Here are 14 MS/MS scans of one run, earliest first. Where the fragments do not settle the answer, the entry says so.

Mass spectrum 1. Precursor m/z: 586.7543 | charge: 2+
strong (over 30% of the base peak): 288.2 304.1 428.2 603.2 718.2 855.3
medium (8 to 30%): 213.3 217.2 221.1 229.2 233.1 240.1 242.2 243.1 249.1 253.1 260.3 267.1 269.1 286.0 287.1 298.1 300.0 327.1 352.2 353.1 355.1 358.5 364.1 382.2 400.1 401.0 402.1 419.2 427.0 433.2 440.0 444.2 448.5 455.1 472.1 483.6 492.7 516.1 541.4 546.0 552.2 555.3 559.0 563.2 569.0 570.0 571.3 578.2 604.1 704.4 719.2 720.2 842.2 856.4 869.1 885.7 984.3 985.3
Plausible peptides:
1. GMEHDGIEER (confidence 0.99)
Explained intensity: 47%; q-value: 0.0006; Protein: Alpha-galactosidase (melA, O34645); Measured neutral mass: 1171.494 Da
Identified fragments: y2-17 at 287.1 | b3-18 at 300.0 | y2 at 304.1 | a4 at 427.0 | y7(2+) at 428.2 | y3 at 433.2 | b4 at 455.1 | y8(2+) at 492.7 | b5-18 at 552.2 | b5 at 570.0 | y5 at 603.2 | y5 isotope at 604.1 | y6 at 718.2 | y6 isotope at 719.2 | y7 at 855.3 | y7 isotope at 856.4 | b8 at 869.1 | y8 at 984.3

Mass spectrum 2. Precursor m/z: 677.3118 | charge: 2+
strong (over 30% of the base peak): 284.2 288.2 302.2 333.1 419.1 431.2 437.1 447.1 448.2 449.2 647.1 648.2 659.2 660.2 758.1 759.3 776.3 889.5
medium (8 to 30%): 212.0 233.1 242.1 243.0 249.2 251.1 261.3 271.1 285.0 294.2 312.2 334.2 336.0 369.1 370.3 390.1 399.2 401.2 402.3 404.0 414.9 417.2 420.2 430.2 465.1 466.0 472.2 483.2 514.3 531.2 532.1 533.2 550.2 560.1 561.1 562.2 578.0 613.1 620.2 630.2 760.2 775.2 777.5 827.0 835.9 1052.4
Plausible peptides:
1. EGDYIQSIN[Deamidated]GEK (confidence 0.99)
Explained intensity: 38%; Protein: Regulator of sigma-W protease RasP (rasP, O31754); Measured neutral mass: 1352.609 Da
Identified fragments: b3 at 302.2 | y3 at 333.1 | a4 at 437.1 | b4-18 at 447.1 | y4 at 448.2 | y4 isotope at 449.2 | b4 at 465.1 | a5 at 550.2 | b5-18 at 560.1 | y5 at 561.1 | y6 at 648.2 | b7-18 at 775.2 | y7 at 776.3 | y7 isotope at 777.5 | y8 at 889.5 | y9 at 1052.4

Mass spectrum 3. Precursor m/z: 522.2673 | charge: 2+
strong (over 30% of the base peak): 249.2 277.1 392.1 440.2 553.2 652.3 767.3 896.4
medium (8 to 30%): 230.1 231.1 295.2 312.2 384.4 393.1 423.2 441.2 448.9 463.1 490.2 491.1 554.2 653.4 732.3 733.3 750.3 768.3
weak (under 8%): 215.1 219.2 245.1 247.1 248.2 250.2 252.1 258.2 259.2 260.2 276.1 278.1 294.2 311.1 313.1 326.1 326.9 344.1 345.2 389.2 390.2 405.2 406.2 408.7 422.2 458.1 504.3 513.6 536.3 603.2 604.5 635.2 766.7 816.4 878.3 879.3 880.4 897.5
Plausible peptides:
1. FEDVIQHR (confidence 0.99)
Explained intensity: 74%; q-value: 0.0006; Protein: Xylose isomerase (xylA, P0CI80); Measured neutral mass: 1042.520 Da
Identified fragments: a2 at 249.2 | b2 at 277.1 | y2-18 at 294.2 | y2-17 at 295.2 | y2 at 312.2 | y6(2+) at 384.4 | b3 at 392.1 | b3 isotope at 393.1 | y3-18 at 422.2 | y3-17 at 423.2 | y3 at 440.2 | y3 isotope at 441.2 | y7(2+) at 448.9 | a4 at 463.1 | y4-17 at 536.3 | y4 at 553.2 | y4 isotope at 554.2 | y5-17 at 635.2 | y5 at 652.3 | y5 isotope at 653.4 | b6 at 732.3 | y6-17 at 750.3 | y6 at 767.3 | y6 isotope at 768.3 | y7 at 896.4 | y7 isotope at 897.5

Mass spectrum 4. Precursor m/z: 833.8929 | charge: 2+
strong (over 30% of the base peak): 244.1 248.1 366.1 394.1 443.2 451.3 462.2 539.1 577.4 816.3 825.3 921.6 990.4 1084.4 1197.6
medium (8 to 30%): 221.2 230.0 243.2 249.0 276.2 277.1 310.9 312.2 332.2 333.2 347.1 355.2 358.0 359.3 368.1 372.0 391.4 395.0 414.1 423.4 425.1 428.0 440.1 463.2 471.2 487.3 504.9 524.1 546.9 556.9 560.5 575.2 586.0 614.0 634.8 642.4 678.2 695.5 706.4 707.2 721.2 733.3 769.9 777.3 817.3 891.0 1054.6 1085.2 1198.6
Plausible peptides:
1. GAGAHGYFEVTN[Deamidated]DVTK (confidence 0.95)
Explained intensity: 28%; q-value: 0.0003; Protein: Vegetative catalase (katA, P26901); Measured neutral mass: 1665.771 Da
Identified fragments: y2-18 at 230.0 | y2 at 248.1 | y3 at 347.1 | a5 at 366.1 | b5 at 394.1 | b5 isotope at 395.0 | b6 at 451.3 | y4 at 462.2 | y4 isotope at 463.2 | y5 at 577.4 | y6 at 678.2 | y14(2+) at 769.9 | y7 at 777.3 | parent-18(2+) at 825.3

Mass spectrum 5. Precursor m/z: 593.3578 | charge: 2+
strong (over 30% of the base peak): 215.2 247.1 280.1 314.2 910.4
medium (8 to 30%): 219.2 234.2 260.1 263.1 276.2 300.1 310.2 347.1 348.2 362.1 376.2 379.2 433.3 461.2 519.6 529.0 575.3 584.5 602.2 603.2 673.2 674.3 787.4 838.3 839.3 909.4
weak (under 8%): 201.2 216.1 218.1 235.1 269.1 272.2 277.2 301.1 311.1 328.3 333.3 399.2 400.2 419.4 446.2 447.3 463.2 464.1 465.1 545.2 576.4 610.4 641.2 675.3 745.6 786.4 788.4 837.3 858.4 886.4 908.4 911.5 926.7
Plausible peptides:
1. EK[Butyryl]LAELTALK (confidence 0.80)
2. other (confidence 0.20)
Measured neutral mass: 1184.701 Da
Identified fragments: y2 at 260.1 | a2 at 300.1 | b2-18 at 310.2 | y3-17 at 314.2 | b2 at 328.3 | y9(2+) at 529.0 | parent-18(2+) at 584.5 | b5 at 641.2 | y6 at 674.3 | y6 isotope at 675.3 | b7-17 at 838.3 | y8 at 858.4 | b8-18 at 908.4 | b8-17 at 909.4 | b8 at 926.7

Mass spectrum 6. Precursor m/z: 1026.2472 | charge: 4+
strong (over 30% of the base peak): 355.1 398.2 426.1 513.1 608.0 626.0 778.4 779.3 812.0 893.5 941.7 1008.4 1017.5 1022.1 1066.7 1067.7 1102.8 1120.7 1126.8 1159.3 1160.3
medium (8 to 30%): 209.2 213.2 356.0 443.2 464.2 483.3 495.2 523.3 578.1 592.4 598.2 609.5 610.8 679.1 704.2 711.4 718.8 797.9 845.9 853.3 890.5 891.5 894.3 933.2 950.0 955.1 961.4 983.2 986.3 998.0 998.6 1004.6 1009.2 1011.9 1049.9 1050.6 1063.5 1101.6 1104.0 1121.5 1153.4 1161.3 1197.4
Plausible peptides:
1. C[Carbamidomethyl]GHASIVQTHTDEWYLAHLTGRPIHPDDDSIFQQR with an M+1 precursor (confidence 0.99)
Explained intensity: 45%; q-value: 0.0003; Protein: Beta-xylosidase (xynB, P94489); Measured neutral mass: 4100.960 Da (M+1 peak)
Identified fragments: b3 at 355.1 | b3 isotope at 356.0 | b4 at 426.1 | b5-18 at 495.2 | b5 at 513.1 | y4 at 578.1 | a6 at 598.2 | y10(2+) at 610.8 | b6 at 626.0 | y18(3+) at 711.4 | b13(2+) at 718.8 | y6 at 778.4 | y6 isotope at 779.3 | b14(2+) at 812.0 | b8 at 853.3 | y7 or b15(2+) at 893.5 | b16(2+) at 950.0 | b25(3+) at 961.4 | y17(2+) at 998.0 | y8 at 1008.4 | y8 isotope at 1009.2 | y26(3+) at 1049.9 | y18(2+) at 1066.7 | y29(3+) at 1159.3

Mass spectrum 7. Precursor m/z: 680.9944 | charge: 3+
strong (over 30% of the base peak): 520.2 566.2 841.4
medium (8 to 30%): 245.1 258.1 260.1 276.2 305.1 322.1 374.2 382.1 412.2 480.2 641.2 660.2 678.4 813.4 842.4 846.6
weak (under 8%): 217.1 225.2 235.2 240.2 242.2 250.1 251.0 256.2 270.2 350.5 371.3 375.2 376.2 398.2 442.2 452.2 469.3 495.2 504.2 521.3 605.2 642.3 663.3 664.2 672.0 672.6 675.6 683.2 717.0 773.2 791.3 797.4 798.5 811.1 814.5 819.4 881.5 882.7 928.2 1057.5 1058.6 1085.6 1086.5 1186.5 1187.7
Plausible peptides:
1. WYAGK[Butyryl]DYADFLHEDLK (confidence 0.85)
2. other (confidence 0.15)
Explained intensity: 15%; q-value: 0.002; Protein: Small ribosomal subunit protein uS3 (rpsC, P21465); Measured neutral mass: 2039.961 Da
Identified fragments: y2-18 at 242.2 | y2 at 260.1 | a2 at 322.1 | y4 at 504.2 | y5 at 641.2 | y11(2+) at 683.2 | b6 at 791.3 | y13(2+) at 811.1 | y14(2+) at 846.6 | y15(2+) at 928.2

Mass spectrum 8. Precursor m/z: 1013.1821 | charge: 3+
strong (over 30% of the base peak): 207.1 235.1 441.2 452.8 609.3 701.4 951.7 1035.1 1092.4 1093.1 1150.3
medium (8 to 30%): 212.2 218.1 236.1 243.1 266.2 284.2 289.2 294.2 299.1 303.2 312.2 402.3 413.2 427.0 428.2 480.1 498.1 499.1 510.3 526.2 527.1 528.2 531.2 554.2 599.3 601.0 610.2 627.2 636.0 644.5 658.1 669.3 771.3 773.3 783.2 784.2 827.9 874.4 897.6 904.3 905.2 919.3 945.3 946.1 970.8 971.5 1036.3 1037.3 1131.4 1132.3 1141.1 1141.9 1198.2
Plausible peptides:
1. YALPNSEVMIHQPLGGAQGQ[Deamidated]ATEIEIAAK (confidence 0.75)
2. YALPNSEVMIHQPLGGAQ[Deamidated]GQATEIEIAAK (confidence 0.10)
3. other (confidence 0.15)
Measured neutral mass: 3036.524 Da
Identified fragments, taking the likeliest candidate: a2 at 207.1 | y2 at 218.1 | b2 at 235.1 | y5(2+) at 266.2 | y3 at 289.2 | y4 at 402.3 | y5 at 531.2 | y6 at 644.5 | y7 at 773.3 | y17(2+) at 827.9 | b8 or y8 at 874.4 | y26(3+) at 897.6 | y19-18(2+) at 951.7 | y11 at 1131.4

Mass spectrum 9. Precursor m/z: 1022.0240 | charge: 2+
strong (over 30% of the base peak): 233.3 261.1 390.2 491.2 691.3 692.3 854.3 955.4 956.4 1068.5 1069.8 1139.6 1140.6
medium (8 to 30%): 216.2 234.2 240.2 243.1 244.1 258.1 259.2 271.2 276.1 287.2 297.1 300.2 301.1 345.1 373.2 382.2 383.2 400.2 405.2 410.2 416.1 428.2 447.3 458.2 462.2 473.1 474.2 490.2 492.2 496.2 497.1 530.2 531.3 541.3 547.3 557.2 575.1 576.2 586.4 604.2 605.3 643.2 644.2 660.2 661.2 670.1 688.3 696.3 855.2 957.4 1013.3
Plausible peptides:
1. FLEGAGLSQAITYSLTNEK with an M+1 precursor (confidence 0.75)
2. FLEGAGLSQ[Deamidated]AITYSLTNEK (confidence 0.10)
3. other (confidence 0.15)
Protein: Phenylalanine--tRNA ligase beta subunit (pheT, P17922); Measured neutral mass: 2042.033 Da (M+1 peak)
Identified fragments, taking the likeliest candidate: a2 at 233.3 | b2-18 at 243.1 | y2-18 at 258.1 | b2 at 261.1 | y2 at 276.1 | y3 or b3 at 390.2 | b4 at 447.3 | y4-17 at 474.2 | a5 at 490.2 | y4 at 491.2 | y4 isotope at 492.2 | a6 at 547.3 | b6-18 at 557.2 | y5 at 604.2 | y5 isotope at 605.3 | b7 at 688.3 | y6 at 691.3 | y6 isotope at 692.3 | y7 at 854.3 | y7 isotope at 855.2 | y8 at 955.4 | y9 at 1068.5 | y10 at 1139.6

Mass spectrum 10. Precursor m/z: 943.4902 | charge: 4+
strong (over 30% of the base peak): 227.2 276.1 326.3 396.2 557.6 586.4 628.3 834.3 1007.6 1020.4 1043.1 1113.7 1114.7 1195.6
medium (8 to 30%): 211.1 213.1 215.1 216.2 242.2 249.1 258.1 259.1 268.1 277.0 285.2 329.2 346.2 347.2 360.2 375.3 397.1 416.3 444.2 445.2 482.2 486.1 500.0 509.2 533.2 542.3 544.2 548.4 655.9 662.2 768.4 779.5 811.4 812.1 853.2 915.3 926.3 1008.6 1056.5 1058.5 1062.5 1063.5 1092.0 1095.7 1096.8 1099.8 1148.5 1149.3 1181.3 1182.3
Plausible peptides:
1. SVFHAVDLSGAEPVYLAPDVDSAMHVPTHVPLGTIK with an M+1 precursor (confidence 0.90)
Explained intensity: 23%; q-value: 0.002; Protein: Uncharacterized protein YaaO (yaaO, P37536); Measured neutral mass: 3769.932 Da (M+1 peak)
Identified fragments: y2-18 at 242.2 | b5 at 542.3 | y6 at 628.3 | b13(2+) at 655.9 | y24(3+) at 853.2 | y19(2+) at 1007.6 | y20(2+) at 1043.1 | a11 at 1056.5 | y10 at 1062.5 | y10 isotope at 1063.5 | b21(2+) at 1092.0 | y21(2+) at 1099.8 | y22(2+) at 1181.3 | y34(3+) or b12-18 at 1195.6

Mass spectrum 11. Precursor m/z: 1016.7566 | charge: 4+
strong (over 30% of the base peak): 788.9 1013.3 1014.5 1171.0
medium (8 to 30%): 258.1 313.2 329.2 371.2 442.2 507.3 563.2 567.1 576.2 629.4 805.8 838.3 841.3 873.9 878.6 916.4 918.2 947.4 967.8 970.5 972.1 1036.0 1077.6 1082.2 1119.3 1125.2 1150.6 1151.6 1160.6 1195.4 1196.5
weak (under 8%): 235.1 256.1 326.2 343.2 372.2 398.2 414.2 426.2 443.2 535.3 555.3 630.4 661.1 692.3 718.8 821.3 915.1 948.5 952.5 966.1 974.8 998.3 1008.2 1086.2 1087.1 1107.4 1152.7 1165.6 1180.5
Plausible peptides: no reliable match
Measured neutral mass: 4062.997 Da

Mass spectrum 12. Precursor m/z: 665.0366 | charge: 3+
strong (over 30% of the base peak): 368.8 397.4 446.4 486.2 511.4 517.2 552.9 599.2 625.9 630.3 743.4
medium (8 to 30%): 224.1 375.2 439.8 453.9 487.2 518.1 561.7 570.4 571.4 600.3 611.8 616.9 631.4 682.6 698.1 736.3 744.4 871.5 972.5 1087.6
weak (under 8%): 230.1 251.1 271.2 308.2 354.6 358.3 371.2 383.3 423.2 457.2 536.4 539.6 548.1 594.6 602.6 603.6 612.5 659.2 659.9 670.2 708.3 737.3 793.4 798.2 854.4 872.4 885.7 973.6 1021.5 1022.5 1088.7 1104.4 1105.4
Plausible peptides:
1. QIFD[Dehydrated]IHGLDTQIIAASIR (confidence 0.55)
2. other (confidence 0.45)
Measured neutral mass: 1992.088 Da
Identified fragments: b2-18 or y4(2+) at 224.1 | y2-17 at 271.2 | b6(2+) at 368.8 | b3-18 at 371.2 | y3 at 375.2 | b7(2+) at 397.4 | b8(2+) at 453.9 | b4 at 486.2 | b4 isotope at 487.2 | b9(2+) at 511.4 | y5 at 517.2 | y5 isotope at 518.1 | b10-18(2+) at 552.9 | b10(2+) at 561.7 | b5 at 599.2 | b5 isotope at 600.3 | b11(2+) at 625.9 | y6 at 630.3 | y6 isotope at 631.4 | b12(2+) at 682.6 | y13(2+) at 698.1 | a6 at 708.3 | b6 at 736.3 | b6 isotope at 737.3 | y7 at 743.4 | y7 isotope at 744.4 | b7 at 793.4 | y8 at 871.5 | y8 isotope at 872.4 | y9 at 972.5 | y9 isotope at 973.6 | b9 at 1021.5 | y10 at 1087.6 | y10 isotope at 1088.7

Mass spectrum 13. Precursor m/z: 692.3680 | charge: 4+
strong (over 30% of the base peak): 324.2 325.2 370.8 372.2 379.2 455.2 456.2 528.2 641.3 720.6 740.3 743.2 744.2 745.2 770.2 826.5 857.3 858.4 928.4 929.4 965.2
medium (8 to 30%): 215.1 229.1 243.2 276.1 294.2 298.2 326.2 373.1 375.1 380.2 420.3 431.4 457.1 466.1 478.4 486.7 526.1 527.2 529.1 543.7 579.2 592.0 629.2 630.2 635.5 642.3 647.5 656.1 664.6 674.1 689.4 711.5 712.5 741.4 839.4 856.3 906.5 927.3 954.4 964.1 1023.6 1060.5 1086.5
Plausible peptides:
1. NRGAELVVDC[Carbamidomethyl]LVEQGVTHVFGIPGAK with an M+1 precursor (confidence 0.99)
Explained intensity: 40%; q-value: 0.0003; Protein: Acetolactate synthase (alsS, Q04789); Measured neutral mass: 2765.443 Da (M+1 peak)
Identified fragments: a2 or y5(2+) at 243.2 | b7(2+) at 370.8 | y4 at 372.2 | y4 isotope at 373.1 | b8(2+) at 420.3 | b5 at 528.2 | b5 isotope at 529.1 | y12(2+) at 592.0 | b6 at 641.3 | b6 isotope at 642.3 | y13(2+) at 656.1 | y7 at 689.4 | y14(2+) at 720.6 | b7 at 740.3 | b7 isotope at 741.4 | y15(2+) at 770.2 | y16(2+) at 826.5 | b8 at 839.4 | y17(2+) at 906.5 | b9 at 954.4 | y18(2+) at 964.1 | a10 at 1086.5

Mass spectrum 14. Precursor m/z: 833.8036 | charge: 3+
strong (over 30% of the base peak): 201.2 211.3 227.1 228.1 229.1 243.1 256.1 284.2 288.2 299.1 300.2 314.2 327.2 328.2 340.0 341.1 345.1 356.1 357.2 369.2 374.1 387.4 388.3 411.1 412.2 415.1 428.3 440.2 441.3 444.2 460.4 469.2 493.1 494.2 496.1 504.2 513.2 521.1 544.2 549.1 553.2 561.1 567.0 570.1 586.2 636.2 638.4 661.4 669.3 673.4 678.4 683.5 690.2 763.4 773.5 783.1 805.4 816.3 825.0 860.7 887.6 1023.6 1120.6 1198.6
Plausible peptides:
1. LAAAIILLAQGVPFIHSGQEFFR with an M+1 precursor (confidence 0.80)
2. other (confidence 0.20)
Measured neutral mass: 2498.389 Da (M+1 peak)
Identified fragments: b3 at 256.1 | b4 at 327.2 | b5 at 440.2 | y3 at 469.2 | b6 at 553.2 | b14(2+) at 690.2 | y14(2+) at 825.0 | y15(2+) at 860.7 | y9 at 1120.6

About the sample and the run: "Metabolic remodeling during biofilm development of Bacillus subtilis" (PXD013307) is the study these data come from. Taxonomy: Bacillus subtilis subsp. subtilis NCIB 3610 = ATCC 6051 = DSM 10. Recorded for this sample: strain: NCIB 3610; material: pellicle biofilm cells; time: 28 h. The sample was digested using trypsin. Precursor fragmentation: HCD. Fragment tolerance: 0.5 m/z.